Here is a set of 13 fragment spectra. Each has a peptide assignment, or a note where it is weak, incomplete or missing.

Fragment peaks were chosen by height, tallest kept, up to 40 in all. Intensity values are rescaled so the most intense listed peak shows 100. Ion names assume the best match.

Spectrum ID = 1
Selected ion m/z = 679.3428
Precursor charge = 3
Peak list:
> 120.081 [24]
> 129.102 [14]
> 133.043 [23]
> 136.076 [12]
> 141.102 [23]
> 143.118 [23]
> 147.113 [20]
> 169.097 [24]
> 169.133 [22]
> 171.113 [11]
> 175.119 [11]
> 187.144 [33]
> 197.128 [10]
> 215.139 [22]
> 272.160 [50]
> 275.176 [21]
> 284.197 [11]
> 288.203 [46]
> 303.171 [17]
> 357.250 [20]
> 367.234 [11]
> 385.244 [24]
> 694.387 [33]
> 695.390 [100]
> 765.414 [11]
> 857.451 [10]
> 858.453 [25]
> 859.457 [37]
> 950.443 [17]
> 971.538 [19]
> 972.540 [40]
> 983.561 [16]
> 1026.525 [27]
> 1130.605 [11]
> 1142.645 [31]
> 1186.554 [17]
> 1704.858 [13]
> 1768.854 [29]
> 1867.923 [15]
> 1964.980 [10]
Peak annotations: 147.113 is y1 +K | 950.443 is y7 | 1768.854 is y14 | 1867.923 is y15 +V | 1964.980 is y16 +P | 169.097 is b2 +AP | 129.102 is y1-H2O | 1704.858 is y14-CH4SO | 141.102 is a2 | 120.081 is imm F | 136.076 is imm Y
Best candidate: APVDFTTLQLHNLM[Oxidation]YEK (90%)

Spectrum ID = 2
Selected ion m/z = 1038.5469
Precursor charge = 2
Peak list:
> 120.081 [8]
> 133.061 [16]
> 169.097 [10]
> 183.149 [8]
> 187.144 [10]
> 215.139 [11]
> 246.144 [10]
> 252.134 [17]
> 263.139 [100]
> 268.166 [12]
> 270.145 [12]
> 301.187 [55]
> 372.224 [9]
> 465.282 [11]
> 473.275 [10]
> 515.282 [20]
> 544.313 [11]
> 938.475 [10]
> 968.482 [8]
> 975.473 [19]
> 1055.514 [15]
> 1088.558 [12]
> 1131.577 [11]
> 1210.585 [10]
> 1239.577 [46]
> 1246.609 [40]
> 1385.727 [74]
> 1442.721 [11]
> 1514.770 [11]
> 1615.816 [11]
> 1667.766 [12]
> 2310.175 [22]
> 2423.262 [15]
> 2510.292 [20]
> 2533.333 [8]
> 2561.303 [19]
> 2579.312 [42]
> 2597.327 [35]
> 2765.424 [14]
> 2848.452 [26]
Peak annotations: 975.473 is y9 | 1088.558 is y10 +L | 1385.727 is y13 +PSL | 1514.770 is y14 +E | 1615.816 is y15 +T | 544.313 is b5-H2O | 120.081 is imm F
Best candidate: FLSLTEPSLLGDSGELEIR (90%)

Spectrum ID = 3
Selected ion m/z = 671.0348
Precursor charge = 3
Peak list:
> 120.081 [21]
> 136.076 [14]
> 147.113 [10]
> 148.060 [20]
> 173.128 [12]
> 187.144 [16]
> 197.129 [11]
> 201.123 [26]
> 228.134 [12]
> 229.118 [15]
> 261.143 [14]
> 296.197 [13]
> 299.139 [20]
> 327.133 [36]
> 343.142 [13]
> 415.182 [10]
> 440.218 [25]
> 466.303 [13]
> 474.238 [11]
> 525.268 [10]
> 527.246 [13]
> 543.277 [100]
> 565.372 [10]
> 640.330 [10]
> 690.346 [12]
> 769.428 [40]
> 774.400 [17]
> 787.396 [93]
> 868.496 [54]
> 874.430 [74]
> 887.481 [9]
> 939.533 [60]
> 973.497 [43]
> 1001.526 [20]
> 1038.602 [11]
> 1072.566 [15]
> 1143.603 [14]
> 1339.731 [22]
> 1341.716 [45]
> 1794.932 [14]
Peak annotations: 147.113 is y1 +K | 543.277 is y5 | 690.346 is y6 +F | 787.396 is y7 +P | 874.430 is y8 +S | 973.497 is y9 +V | 1072.566 is y10 +V | 1143.603 is y11 +A | 201.123 is b2 +VT | 474.238 is b4 +C[Carbamidomethyl]I | 769.428 is b7 +PVV | 868.496 is b8 +V | 939.533 is b9 +A | 1038.602 is b10 +V | 525.268 is y5-H2O | 343.142 is b3-H2O | 173.128 is a2 | 197.129 is PV internal | 296.197 is PVV internal | 466.303 is PVVVA internal | 565.372 is PVVVAV internal | 120.081 is imm F
Best candidate: VTC[Carbamidomethyl]IPVVVAVVSPFPPSDK (99%)

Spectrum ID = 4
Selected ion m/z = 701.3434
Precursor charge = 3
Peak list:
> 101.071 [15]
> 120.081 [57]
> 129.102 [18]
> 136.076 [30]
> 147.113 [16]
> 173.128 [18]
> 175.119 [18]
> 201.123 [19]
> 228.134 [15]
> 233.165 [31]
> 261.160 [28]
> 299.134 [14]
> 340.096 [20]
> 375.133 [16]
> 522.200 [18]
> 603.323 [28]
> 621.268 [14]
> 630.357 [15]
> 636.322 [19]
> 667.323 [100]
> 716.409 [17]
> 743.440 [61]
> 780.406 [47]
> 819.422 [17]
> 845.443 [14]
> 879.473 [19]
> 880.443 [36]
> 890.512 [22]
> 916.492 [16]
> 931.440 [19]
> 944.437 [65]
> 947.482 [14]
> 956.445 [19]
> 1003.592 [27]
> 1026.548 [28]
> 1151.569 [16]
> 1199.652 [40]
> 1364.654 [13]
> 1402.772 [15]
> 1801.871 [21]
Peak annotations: 147.113 is y1 +K | 819.422 is y7 | 947.482 is y8 +Q | 1151.569 is y10 +GF | 129.102 is y1-H2O | 101.071 is imm Q | 120.081 is imm F
Best candidate: SGM[Oxidation]VFNVSLGFQNLQTESK (60%)

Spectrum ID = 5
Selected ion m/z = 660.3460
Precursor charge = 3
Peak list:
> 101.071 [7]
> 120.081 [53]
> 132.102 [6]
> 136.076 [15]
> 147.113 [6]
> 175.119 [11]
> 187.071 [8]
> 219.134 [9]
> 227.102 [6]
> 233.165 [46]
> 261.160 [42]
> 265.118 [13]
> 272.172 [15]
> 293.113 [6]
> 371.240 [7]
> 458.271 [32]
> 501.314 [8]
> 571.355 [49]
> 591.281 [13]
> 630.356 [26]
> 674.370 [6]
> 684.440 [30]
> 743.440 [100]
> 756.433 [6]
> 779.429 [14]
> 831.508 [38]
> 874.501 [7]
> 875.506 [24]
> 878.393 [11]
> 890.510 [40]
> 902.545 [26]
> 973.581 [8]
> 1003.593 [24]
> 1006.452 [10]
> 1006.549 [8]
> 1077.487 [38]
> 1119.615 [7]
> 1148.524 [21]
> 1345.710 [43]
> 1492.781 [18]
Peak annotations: 175.119 is y1 +R | 272.172 is y2 +P | 371.240 is y3 +V | 458.271 is y4 +S | 571.355 is y5 +L | 684.440 is y6 +I | 831.508 is y7 +F | 902.545 is y8 +A | 973.581 is y9 +A | 591.281 is b6 | 878.393 is b9 +TAD | 1006.452 is b10 +Q | 1077.487 is b11 +A | 1148.524 is b12 +A | 187.071 is AD internal | 233.165 is FI-CO internal | 261.160 is FI internal | 101.071 is imm Q | 120.081 is imm F
Best candidate: ITSM[Oxidation]AATADQAAFILSVPR (99%)

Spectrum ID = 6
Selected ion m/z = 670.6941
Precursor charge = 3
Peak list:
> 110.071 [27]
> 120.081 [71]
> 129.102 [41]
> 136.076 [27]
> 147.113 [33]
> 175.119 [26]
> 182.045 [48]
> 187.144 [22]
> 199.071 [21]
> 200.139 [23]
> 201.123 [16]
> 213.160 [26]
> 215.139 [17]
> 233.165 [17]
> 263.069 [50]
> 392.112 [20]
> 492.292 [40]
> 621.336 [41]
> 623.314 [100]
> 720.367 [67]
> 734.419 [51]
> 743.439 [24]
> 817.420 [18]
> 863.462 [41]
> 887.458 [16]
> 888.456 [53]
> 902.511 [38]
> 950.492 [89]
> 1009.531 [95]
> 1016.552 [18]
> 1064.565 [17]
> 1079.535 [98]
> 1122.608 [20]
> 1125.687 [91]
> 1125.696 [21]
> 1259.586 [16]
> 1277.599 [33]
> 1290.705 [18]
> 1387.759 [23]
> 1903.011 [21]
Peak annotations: 147.113 is y1 +K | 1009.531 is y10 | 1122.608 is y11 +L | 1290.705 is y13 +PA | 1387.759 is y14 +P | 623.314 is b6 | 720.367 is b7 +P | 817.420 is b8 +P | 888.456 is b9 +A | 129.102 is y1-H2O | 110.071 is imm H | 120.081 is imm F
Best candidate: HSVLDAPPALGGSLNLSSFK (90%)

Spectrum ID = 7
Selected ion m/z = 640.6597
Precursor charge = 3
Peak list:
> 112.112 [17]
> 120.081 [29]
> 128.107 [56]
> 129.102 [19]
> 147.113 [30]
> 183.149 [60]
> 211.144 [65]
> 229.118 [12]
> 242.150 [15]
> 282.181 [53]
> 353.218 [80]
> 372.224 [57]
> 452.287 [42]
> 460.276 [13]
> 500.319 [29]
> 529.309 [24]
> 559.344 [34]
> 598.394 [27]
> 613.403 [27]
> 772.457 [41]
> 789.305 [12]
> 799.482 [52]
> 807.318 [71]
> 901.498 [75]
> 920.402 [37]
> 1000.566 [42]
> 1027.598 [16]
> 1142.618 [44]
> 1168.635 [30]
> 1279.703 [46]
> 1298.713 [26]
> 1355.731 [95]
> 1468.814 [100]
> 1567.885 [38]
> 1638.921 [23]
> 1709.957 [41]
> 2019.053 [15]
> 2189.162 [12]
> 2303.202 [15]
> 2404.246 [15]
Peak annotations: 147.113 is y1 +K | 460.276 is y4 +EAI | 559.344 is y5 +V | 772.457 is y7 +NV | 901.498 is y8 +E | 1000.566 is y9 +V | 807.318 is b7 | 920.402 is b8 +I | 129.102 is y1-H2O | 789.305 is b7-H2O
Best candidate: VSM[Oxidation]ESEQIVENVVEAIK (90%)

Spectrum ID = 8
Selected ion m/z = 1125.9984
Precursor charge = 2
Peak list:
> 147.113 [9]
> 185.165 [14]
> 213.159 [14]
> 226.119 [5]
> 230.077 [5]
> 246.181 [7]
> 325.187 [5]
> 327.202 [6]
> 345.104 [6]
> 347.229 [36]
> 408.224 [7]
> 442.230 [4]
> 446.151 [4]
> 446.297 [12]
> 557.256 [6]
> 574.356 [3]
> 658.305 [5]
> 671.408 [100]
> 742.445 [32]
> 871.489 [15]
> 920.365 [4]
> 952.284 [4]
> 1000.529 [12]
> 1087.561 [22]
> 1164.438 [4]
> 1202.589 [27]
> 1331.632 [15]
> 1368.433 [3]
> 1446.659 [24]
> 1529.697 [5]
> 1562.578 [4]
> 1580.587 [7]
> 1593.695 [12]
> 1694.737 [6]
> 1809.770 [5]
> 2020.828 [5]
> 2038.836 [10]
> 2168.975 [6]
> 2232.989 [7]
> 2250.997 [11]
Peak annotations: 147.113 is y1 +K | 246.181 is y2 +V | 347.229 is y3 +T | 446.297 is y4 +V | 574.356 is y5 +Q | 671.408 is y6 +P | 742.445 is y7 +A | 871.489 is y8 +E | 1000.529 is y9 +E | 1087.561 is y10 +S | 1202.589 is y11 +D | 1331.632 is y12 +E | 1446.659 is y13 +D | 1593.695 is y14 +M[Oxidation] | 1694.737 is y15 +T | 1809.770 is y16 +D | 2038.836 is y18 +ND | 213.159 is b2 +IV | 327.202 is b3 +N | 442.230 is b4 +D | 557.256 is b5 +D | 658.305 is b6 +T | 920.365 is b8 +M[Oxidation]D | 1164.438 is b10 +ED | 1580.587 is b14 | 1529.697 is y14-CH4SO | 2020.828 is y18-H2O | 1562.578 is b14-H2O | 185.165 is a2 | 2250.997 is prec | 226.119 is PQ internal | 230.077 is ND internal | 325.187 is PQV internal | 345.104 is NDD internal | 446.151 is NDDT internal
Best candidate: IVNDDTM[Oxidation]DEDSEEAPQVTVK (99%)

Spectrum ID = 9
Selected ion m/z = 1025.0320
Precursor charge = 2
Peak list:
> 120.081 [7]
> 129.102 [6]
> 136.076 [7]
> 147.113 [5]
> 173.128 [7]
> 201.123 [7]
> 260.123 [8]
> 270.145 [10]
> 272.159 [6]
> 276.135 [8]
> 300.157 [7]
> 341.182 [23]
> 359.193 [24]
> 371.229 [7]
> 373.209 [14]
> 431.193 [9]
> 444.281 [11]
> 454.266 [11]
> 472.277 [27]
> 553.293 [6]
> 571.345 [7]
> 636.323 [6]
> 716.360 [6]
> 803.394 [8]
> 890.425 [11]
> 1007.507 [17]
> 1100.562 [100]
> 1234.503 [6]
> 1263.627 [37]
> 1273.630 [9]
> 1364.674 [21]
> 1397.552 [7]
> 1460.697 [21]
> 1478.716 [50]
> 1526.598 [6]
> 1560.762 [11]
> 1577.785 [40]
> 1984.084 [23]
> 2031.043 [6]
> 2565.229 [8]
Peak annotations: 147.113 is y1 +K | 553.293 is y5 | 716.360 is y6 +Y | 803.394 is y7 +S | 890.425 is y8 +S | 1100.562 is y10 +PL | 1263.627 is y11 +Y | 1364.674 is y12 +T | 1478.716 is y13 +N | 1577.785 is y14 +V | 201.123 is b2 +VT | 359.193 is b4 +SA | 472.277 is b5 +I | 571.345 is b6 +V | 129.102 is y1-H2O | 1460.697 is y13-H2O | 1560.762 is y14-NH3 | 270.145 is b3-H2O | 341.182 is b4-H2O | 454.266 is b5-H2O | 173.128 is a2 | 444.281 is a5 | 260.123 is TSA internal | 272.159 is SAI internal | 371.229 is SAIV internal | 373.209 is TSAI internal | 120.081 is imm F | 136.076 is imm Y
Best candidate: VTSAIVNTYPLSSYTFGTK (99%)

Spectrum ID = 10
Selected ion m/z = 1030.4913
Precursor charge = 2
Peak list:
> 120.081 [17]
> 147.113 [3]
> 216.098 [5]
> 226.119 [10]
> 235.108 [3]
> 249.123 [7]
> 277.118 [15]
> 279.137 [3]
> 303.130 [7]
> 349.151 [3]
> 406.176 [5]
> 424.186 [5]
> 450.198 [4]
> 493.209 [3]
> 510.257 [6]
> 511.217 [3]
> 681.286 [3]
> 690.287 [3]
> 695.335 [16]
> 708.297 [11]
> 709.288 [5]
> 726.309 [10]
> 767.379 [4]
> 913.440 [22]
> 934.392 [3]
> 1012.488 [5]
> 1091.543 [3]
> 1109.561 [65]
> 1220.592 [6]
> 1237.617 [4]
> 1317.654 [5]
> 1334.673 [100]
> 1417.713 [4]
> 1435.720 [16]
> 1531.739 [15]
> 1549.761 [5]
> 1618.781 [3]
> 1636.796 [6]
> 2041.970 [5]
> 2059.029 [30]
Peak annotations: 147.113 is y1 +K | 510.257 is y4 +SFE | 695.335 is y6 +GQ | 913.440 is y8 +FA | 1109.561 is y10 +PV | 1237.617 is y11 +Q | 1334.673 is y12 +P | 1435.720 is y13 +T | 1549.761 is y14 +N | 1636.796 is y15 +S | 277.118 is b2 +EF | 424.186 is b3 +F | 511.217 is b4 +S | 726.309 is b6 +NT | 1091.543 is y10-H2O | 1220.592 is y11-NH3 | 1317.654 is y12-NH3 | 1417.713 is y13-H2O | 1531.739 is y14-H2O | 1618.781 is y15-H2O | 406.176 is b3-H2O | 493.209 is b4-H2O | 708.297 is b6-H2O | 709.288 is b6-NH3 | 934.392 is b8-NH3 | 249.123 is a2 | 216.098 is NT internal | 226.119 is PQ internal | 235.108 is FS internal | 303.130 is SNT internal | 349.151 is FSN internal | 450.198 is FSNT internal | 120.081 is imm F
Best candidate: EFFSNTPQPVFAGQSFEK (99%)

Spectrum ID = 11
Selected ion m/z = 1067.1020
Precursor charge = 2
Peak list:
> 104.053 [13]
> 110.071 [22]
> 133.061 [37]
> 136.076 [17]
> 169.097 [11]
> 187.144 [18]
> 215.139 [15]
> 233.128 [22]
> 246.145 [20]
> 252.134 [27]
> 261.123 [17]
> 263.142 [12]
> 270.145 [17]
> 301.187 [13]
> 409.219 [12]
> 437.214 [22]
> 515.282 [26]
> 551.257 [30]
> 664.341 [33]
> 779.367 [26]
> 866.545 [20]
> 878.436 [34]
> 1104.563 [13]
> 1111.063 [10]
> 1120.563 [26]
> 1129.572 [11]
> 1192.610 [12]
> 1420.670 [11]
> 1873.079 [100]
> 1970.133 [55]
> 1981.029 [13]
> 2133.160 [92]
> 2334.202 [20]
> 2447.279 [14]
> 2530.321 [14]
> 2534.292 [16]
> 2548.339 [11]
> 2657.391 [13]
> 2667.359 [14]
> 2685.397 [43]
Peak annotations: 866.545 is y8 | 1873.079 is y17 | 1970.133 is y18 +P | 261.123 is b2 +YP | 437.214 is b4-H2O | 233.128 is a2 | 136.076 is imm Y
Best candidate: YPPPTELLDLQPLPVTALR (60%)

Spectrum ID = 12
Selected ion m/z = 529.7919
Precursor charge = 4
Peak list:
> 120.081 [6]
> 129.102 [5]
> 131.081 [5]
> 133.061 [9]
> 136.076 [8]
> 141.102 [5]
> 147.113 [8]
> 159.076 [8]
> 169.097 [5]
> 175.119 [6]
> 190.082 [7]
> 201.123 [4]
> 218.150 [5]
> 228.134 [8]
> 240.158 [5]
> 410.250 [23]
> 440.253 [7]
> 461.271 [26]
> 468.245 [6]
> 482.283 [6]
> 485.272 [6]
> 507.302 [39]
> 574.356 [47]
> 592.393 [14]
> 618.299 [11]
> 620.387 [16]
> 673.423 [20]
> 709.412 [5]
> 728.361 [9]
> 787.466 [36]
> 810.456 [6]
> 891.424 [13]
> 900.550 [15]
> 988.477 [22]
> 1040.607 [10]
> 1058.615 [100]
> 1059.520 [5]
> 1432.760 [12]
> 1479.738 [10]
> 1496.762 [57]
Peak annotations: 175.119 is y1 +R | 482.283 is y4 +AHV | 709.412 is y6 +NI | 810.456 is y7 +T | 1496.762 is y14 | 410.250 is b4 | 507.302 is b5 +P | 620.387 is b6 +I | 1432.760 is y14-CH4SO | 1479.738 is y14-NH3 | 592.393 is a6
Best candidate: GRPVPIPGSGM[Oxidation]QLTNIAHVR (90%)

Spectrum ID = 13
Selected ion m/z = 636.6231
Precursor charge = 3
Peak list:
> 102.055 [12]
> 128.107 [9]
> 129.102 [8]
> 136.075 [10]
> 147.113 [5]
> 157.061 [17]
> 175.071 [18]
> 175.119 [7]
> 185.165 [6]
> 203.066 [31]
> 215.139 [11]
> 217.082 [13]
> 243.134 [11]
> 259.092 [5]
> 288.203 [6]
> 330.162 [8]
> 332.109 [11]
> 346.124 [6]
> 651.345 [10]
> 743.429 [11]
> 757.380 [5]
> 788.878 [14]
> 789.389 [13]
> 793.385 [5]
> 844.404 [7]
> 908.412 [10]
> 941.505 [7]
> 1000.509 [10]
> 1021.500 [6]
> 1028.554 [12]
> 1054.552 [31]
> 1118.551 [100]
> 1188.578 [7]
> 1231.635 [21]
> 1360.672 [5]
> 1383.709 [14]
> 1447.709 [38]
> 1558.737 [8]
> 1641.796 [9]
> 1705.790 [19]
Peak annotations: 175.119 is y1 +R | 793.385 is y6 | 908.412 is y7 +D | 1021.500 is y8 +I | 1118.551 is y9 +P | 1231.635 is y10 +L | 1360.672 is y11 +E | 1447.709 is y12 +S | 788.878 is y13²⁺ +E | 1705.790 is y14 +E | 203.066 is b2 +SD | 332.109 is b3 +E | 1054.552 is y9-CH4SO | 1383.709 is y12-CH4SO | 1558.737 is y13-H2O | 1641.796 is y14-CH4SO | 175.071 is a2 | 215.139 is EL-CO internal | 217.082 is ES internal | 243.134 is EL internal | 259.092 is EE internal | 346.124 is EES internal | 102.055 is imm E
Best candidate: SDEESELPIDKDDIM[Oxidation]R (99%)

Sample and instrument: The sample was prepared from Nicotiana benthamiana. Proteins were subjected to digestion with trypsin. Note that fragments of known charge are reported as if singly charged.